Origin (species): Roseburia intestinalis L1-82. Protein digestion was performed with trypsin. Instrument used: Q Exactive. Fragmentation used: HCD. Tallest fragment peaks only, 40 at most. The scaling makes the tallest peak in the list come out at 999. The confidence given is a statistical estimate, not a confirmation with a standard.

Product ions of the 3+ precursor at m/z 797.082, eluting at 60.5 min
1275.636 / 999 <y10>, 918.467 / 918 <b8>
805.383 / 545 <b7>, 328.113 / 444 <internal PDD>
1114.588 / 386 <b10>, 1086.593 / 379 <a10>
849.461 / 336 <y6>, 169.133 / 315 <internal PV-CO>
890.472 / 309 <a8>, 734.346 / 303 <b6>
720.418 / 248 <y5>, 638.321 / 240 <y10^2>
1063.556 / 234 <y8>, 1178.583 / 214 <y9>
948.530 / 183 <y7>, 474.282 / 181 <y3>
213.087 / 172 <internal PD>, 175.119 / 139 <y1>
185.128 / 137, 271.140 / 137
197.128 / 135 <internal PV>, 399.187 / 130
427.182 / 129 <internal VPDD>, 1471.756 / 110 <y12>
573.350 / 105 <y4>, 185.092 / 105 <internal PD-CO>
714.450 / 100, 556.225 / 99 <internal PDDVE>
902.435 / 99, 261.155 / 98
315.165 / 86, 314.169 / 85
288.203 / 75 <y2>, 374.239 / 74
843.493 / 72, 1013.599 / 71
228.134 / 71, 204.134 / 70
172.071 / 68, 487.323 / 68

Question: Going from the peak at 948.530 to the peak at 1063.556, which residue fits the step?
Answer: gap=115.026; residue=aspartate (D); residue mass=115.027

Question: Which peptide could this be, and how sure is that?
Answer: SFLRDDAIPVPDDVEFVWLR 99%
Probably mixed in: ALEAPLYYISANAGLEGAVIINK, 3+, precursor 797.44. Ions: b2 (185.128); y2 (261.155); b3 (314.169); y3 (374.239); y4 (487.323); y7 (714.450); y8 (843.493); y10 (1013.599)